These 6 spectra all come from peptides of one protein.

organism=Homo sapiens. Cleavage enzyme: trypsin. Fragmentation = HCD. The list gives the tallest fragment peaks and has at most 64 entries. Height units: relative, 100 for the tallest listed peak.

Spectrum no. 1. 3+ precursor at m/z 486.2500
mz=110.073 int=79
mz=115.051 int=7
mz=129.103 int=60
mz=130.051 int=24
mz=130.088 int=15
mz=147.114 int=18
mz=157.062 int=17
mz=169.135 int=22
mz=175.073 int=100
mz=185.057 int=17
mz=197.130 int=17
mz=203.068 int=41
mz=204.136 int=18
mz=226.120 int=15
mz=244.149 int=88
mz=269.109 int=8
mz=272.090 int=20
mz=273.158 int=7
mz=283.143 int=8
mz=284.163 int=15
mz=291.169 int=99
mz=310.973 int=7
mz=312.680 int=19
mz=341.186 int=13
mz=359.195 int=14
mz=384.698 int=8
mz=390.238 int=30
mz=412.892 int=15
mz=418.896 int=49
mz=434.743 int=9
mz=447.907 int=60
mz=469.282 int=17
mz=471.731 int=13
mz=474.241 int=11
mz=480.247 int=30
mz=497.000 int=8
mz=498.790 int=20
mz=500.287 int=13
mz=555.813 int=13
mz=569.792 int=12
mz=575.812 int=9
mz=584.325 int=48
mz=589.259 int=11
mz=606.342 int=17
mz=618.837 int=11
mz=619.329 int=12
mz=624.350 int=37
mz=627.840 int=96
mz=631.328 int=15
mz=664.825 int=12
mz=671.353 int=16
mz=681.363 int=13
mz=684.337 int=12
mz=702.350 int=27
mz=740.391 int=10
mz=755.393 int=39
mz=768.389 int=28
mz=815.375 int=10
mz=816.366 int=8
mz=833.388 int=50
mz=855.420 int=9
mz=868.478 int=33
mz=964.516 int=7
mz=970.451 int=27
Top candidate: DSSGNKIMHPVSGK (confidence 99%)
Explained peaks:
| m/z | ion |
|---|---|
| 147.114 | y1+ +K |
| 204.136 | y2+ +G |
| 291.169 | y3+ +S |
| 390.238 | y4+ +V |
| 244.149 | y5++ +P |
| 624.350 | y6+ +H |
| 312.680 | y6++ |
| 755.393 | y7+ +M |
| 868.478 | y8+ +I |
| 434.743 | y8++ |
| 498.790 | y9++ +K |
| 555.813 | y10++ +N |
| 584.325 | y11++ +G |
| 627.840 | y12++ +S |
| 418.896 | y12+++ |
| 671.353 | y13++ +S |
| 447.907 | y13+++ |
| 203.068 | b2+ +DS |
| 589.259 | b6+ |
| 702.350 | b7+ +I |
| 833.388 | b8+ +M |
| 970.451 | b9+ +H |
| 129.103 | y1-H2O+ |
| 130.088 | y1-NH3+ |
| 273.158 | y3-H2O+ |
| 469.282 | y5-H2O+ |
| 606.342 | y6-H2O+ |
| 575.812 | y11-NH3++ |
| 618.837 | y12-H2O++ |
| 619.329 | y12-NH3++ |
| 185.057 | b2-H2O+ |
| 272.090 | b3-H2O+ |
| 684.337 | b7-H2O+ |
| 815.375 | b8-H2O+ |
| 816.366 | b8-NH3+ |
| 175.073 | a2+ |
| 480.247 | parent-H2O+++ |
| 169.135 | internal-PV-CO |
| 197.130 | internal-PV |
| 269.109 | internal-MH |
| 284.163 | internal-PVS |
| 341.186 | internal-PVSG |
| 110.073 | imm(H) |

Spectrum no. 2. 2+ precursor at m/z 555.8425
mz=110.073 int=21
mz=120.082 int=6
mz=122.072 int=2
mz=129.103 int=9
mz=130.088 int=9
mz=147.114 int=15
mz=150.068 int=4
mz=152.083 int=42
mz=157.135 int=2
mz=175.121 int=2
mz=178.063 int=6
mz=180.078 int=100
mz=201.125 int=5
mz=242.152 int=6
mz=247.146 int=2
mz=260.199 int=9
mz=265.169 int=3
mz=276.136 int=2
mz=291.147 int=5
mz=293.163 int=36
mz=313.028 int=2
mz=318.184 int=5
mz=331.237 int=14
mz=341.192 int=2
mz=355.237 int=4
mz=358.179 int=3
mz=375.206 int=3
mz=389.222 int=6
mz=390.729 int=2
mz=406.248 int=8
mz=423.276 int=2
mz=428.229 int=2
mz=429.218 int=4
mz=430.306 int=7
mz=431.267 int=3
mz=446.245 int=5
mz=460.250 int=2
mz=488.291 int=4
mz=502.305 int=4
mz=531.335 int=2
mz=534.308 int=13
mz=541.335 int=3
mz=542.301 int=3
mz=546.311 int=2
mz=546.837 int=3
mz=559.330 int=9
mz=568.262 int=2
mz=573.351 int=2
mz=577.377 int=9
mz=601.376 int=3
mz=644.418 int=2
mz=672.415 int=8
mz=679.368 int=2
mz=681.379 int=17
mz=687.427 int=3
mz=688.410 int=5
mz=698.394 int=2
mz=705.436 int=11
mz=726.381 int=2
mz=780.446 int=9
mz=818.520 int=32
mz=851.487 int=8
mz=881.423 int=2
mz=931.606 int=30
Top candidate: [+42.0106]-HILQFVAIK (confidence 99%)
Explained peaks:
| m/z | ion |
|---|---|
| 147.114 | y1+ +K |
| 260.199 | y2+ +I |
| 331.237 | y3+ +A |
| 430.306 | y4+ +V |
| 577.377 | y5+ +F |
| 705.436 | y6+ +Q |
| 818.520 | y7+ +L |
| 931.606 | y8+ +I |
| 180.078 | b1+ +[+42.0106]-H |
| 293.163 | b2+ +I |
| 406.248 | b3+ +L |
| 534.308 | b4+ +Q |
| 681.379 | b5+ +F |
| 341.192 | b5++ |
| 780.446 | b6+ +V |
| 390.729 | b6++ |
| 851.487 | b7+ +A |
| 129.103 | y1-H2O+ |
| 130.088 | y1-NH3+ |
| 688.410 | y6-NH3+ |
| 152.083 | a1+ |
| 265.169 | a2+ |
| 546.837 | parent-H2O++ |
| 242.152 | internal-LQ |
| 247.146 | internal-FV |
| 276.136 | internal-QF |
| 318.184 | internal-FVA |
| 355.237 | internal-ILQ |
| 375.206 | internal-QFV |
| 389.222 | internal-LQF |
| 431.267 | internal-FVAI |
| 446.245 | internal-QFVA |
| 488.291 | internal-LQFV |
| 502.305 | internal-ILQF |
| 110.073 | imm(H) |
| 120.082 | imm(F) |

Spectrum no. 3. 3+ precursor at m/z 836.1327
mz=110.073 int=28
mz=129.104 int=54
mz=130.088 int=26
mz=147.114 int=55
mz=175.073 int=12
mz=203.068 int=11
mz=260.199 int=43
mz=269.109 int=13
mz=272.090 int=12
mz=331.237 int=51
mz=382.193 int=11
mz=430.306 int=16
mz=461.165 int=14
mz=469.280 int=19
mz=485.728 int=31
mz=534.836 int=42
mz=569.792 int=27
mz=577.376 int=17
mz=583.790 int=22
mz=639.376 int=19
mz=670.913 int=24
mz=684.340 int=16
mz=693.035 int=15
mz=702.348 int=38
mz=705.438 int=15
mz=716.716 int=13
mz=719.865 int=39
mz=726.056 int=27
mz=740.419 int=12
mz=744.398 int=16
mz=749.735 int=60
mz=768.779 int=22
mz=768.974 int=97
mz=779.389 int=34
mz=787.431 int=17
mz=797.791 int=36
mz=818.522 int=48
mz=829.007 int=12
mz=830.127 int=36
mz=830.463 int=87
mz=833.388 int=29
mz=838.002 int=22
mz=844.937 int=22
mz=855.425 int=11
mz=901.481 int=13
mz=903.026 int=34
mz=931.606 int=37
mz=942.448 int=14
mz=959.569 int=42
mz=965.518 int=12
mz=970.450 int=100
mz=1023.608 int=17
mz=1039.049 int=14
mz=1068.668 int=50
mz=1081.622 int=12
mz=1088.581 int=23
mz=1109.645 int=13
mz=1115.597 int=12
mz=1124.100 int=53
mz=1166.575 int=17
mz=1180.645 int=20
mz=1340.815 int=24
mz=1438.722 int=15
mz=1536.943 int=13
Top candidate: DSSGNKIMHPVSGKHILQFVAIK (confidence 99%)
Explained peaks:
| m/z | ion |
|---|---|
| 147.114 | y1+ +K |
| 260.199 | y2+ +I |
| 331.237 | y3+ +A |
| 430.306 | y4+ +V |
| 577.376 | y5+ +F |
| 705.438 | y6+ +Q |
| 818.522 | y7+ +L |
| 931.606 | y8+ +I |
| 1068.668 | y9+ +H |
| 534.836 | y9++ |
| 1340.815 | y12+ +SGK |
| 670.913 | y12++ |
| 1536.943 | y14+ +PV |
| 768.974 | y14++ |
| 903.026 | y16++ +MH |
| 959.569 | y17++ +I |
| 1023.608 | y18++ +K |
| 768.779 | y21+++ +SGN |
| 797.791 | y22+++ +S |
| 203.068 | b2+ +DS |
| 461.165 | b5+ +SGN |
| 702.348 | b7+ +KI |
| 833.388 | b8+ +M |
| 970.450 | b9+ +H |
| 485.728 | b9++ |
| 1166.575 | b11+ +PV |
| 583.790 | b11++ |
| 1438.722 | b14+ +SGK |
| 719.865 | b14++ |
| 844.937 | b16++ +HI |
| 901.481 | b17++ +L |
| 965.518 | b18++ +Q |
| 1039.049 | b19++ +F |
| 1088.581 | b20++ +V |
| 1124.100 | b21++ +A |
| 1180.645 | b22++ +I |
| 129.104 | y1-H2O+ |
| 130.088 | y1-NH3+ |
| 272.090 | b3-H2O+ |
| 684.340 | b7-H2O+ |
| 779.389 | b15-H2O++ |
| 175.073 | a2+ |
| 942.448 | a9+ |
| 830.127 | parent-H2O+++ |
| 830.463 | parent-NH3+++ |
| 269.109 | internal-MH |
| 382.193 | internal-IMH |
| 469.280 | internal-PVSGK |
| 110.073 | imm(H) |

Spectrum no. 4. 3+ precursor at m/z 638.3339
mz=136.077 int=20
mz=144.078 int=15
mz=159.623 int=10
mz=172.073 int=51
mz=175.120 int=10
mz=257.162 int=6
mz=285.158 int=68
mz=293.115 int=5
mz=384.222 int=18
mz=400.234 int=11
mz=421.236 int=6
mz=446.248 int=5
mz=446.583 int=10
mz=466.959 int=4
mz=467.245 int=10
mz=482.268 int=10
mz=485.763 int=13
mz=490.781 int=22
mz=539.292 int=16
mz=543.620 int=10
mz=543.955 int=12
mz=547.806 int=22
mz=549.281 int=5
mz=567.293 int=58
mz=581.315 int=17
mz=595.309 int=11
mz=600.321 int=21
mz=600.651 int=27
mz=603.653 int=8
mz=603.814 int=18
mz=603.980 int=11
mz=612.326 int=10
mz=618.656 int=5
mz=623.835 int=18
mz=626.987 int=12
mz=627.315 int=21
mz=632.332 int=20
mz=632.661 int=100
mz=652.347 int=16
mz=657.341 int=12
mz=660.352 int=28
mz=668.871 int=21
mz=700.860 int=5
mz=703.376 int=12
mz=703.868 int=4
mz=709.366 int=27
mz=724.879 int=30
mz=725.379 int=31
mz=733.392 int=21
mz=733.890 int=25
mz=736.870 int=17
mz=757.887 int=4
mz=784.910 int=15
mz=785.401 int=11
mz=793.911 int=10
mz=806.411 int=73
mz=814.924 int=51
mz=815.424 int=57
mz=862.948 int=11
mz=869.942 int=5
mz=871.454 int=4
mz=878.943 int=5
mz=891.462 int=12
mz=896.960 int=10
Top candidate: NGLYEIENGRPRNPAGR (confidence 99%)
Explained peaks:
| m/z | ion |
|---|---|
| 175.120 | y1+ +R |
| 400.234 | y4+ +PAG |
| 384.222 | y7++ +PRN |
| 490.781 | y9++ +GR |
| 547.806 | y10++ +N |
| 612.326 | y11++ +E |
| 668.871 | y12++ +I |
| 733.392 | y13++ +E |
| 814.924 | y14++ +Y |
| 543.620 | y14+++ |
| 581.315 | y15+++ +L |
| 600.321 | y16+++ +G |
| 172.073 | b2+ +NG |
| 285.158 | b3+ +L |
| 869.942 | b16++ |
| 482.268 | y9-NH3++ |
| 539.292 | y10-NH3++ |
| 603.814 | y11-NH3++ |
| 660.352 | y12-NH3++ |
| 724.879 | y13-NH3++ |
| 806.411 | y14-NH3++ |
| 862.948 | y15-NH3++ |
| 891.462 | y16-NH3++ |
| 144.078 | a2+ |
| 257.162 | a3+ |
| 632.332 | parent-H2O+++ |
| 632.661 | parent-NH3+++ |
| 293.115 | internal-YE |
| 136.077 | imm(Y) |
| 543.955 | y14+++ isotope |
| 600.651 | y16+++ isotope |
| 725.379 | y13-NH3++ isotope |
| 733.890 | y13++ isotope |
| 815.424 | y14++ isotope |

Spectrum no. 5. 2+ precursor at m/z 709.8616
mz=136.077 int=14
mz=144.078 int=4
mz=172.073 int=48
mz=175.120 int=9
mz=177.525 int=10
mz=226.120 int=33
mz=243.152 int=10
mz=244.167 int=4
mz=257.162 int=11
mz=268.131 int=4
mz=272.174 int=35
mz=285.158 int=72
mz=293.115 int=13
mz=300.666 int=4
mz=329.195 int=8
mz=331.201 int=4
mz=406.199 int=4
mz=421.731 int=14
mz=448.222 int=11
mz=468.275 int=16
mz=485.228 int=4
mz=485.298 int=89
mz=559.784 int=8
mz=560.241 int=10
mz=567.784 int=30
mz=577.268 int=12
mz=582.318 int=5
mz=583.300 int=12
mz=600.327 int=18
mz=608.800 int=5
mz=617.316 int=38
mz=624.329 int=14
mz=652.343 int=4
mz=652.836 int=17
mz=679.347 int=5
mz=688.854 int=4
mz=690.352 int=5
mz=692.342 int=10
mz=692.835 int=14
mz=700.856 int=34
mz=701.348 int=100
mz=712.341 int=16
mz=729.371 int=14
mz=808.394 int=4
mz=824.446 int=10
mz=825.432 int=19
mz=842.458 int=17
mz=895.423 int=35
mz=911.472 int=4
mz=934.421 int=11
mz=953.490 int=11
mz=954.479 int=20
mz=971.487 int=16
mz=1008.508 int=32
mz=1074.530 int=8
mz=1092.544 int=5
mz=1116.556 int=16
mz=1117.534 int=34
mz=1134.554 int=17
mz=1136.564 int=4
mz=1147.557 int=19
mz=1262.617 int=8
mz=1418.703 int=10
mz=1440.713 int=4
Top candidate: NGLYEIEN[+0.9840]GRPR (confidence 99%)
Explained peaks:
| m/z | ion |
|---|---|
| 175.120 | y1+ +R |
| 272.174 | y2+ +P |
| 485.298 | y4+ +GR |
| 600.327 | y5+ +N[+0.9840] |
| 729.371 | y6+ +E |
| 842.458 | y7+ +I |
| 421.731 | y7++ |
| 1134.554 | y9+ +YE |
| 567.784 | y9++ |
| 624.329 | y10++ +L |
| 652.836 | y11++ +G |
| 172.073 | b2+ +NG |
| 285.158 | b3+ +L |
| 448.222 | b4+ +Y |
| 577.268 | b5+ +E |
| 690.352 | b6+ +I |
| 934.421 | b8+ +EN[+0.9840] |
| 1147.557 | b10+ +GR |
| 468.275 | y4-NH3+ |
| 583.300 | y5-NH3+ |
| 712.341 | y6-NH3+ |
| 824.446 | y7-H2O+ |
| 825.432 | y7-NH3+ |
| 953.490 | y8-H2O+ |
| 954.479 | y8-NH3+ |
| 1116.556 | y9-H2O+ |
| 1117.534 | y9-NH3+ |
| 268.131 | b3-NH3+ |
| 560.241 | b5-NH3+ |
| 144.078 | a2+ |
| 257.162 | a3+ |
| 700.856 | parent-H2O++ |
| 701.348 | parent-NH3++ |
| 293.115 | internal-YE |
| 406.199 | internal-LYE |
| 136.077 | imm(Y) |
Likely also present: ADPQISESNFSPK (2+, m/z 710.35): y2+ 244.167, y3+ 331.201, y6+ 679.347, y7+ 808.394, y8+ 895.423, y9+ 1008.508, y10+ 1136.564

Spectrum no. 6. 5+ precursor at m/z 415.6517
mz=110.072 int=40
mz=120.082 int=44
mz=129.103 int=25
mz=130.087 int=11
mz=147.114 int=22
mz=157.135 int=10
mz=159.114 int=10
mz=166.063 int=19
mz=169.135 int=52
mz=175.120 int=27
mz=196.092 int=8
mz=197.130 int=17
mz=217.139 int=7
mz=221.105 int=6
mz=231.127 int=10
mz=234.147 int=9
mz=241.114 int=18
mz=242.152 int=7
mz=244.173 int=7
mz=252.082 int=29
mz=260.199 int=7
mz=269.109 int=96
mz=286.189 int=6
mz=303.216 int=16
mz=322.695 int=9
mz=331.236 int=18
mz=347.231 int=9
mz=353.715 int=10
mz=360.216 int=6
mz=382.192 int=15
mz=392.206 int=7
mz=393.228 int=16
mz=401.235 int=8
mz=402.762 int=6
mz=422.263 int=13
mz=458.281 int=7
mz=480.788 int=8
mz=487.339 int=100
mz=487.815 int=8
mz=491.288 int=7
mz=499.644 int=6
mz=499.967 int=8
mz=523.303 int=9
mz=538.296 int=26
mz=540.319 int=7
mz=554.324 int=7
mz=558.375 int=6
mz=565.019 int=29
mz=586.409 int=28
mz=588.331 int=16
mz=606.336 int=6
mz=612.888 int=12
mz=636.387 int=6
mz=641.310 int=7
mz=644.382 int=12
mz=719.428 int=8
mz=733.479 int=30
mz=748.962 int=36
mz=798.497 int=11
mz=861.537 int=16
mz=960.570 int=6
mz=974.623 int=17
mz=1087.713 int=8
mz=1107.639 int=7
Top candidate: IMHPVSGKHILQFVAIKR (confidence 99%)
Explained peaks:
| m/z | ion |
|---|---|
| 175.120 | y1+ +R |
| 303.216 | y2+ +K |
| 487.339 | y4+ +AI |
| 244.173 | y4++ |
| 586.409 | y5+ +V |
| 733.479 | y6+ +F |
| 861.537 | y7+ +Q |
| 974.623 | y8+ +L |
| 487.815 | y8++ |
| 1087.713 | y9+ +I |
| 612.888 | y10++ +H |
| 748.962 | y13++ +SGK |
| 499.644 | y13+++ |
| 798.497 | y14++ +V |
| 565.019 | y15+++ +P |
| 382.192 | b3+ +IMH |
| 286.189 | y2-NH3+ |
| 217.139 | a2+ |
| 169.135 | internal-PV-CO |
| 197.130 | internal-PV |
| 241.114 | internal-MH-CO |
| 242.152 | internal-LQ |
| 269.109 | internal-MH |
| 110.072 | imm(H) |
| 120.082 | imm(F) |

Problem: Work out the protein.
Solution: ADP-ribose pyrophosphatase, mitochondrial (NUDT9, Q9BW91).

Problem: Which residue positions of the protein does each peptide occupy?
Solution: NGLYEIENGRPR (137-148), NGLYEIENGRPRNPAGR (137-153), DSSGNKIMHPVSGK (181-194), DSSGNKIMHPVSGKHILQFVAIK (181-203), IMHPVSGKHILQFVAIKR (187-204), HILQFVAIK (195-203).

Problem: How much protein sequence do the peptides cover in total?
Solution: 41 of 350 residues covered (12%).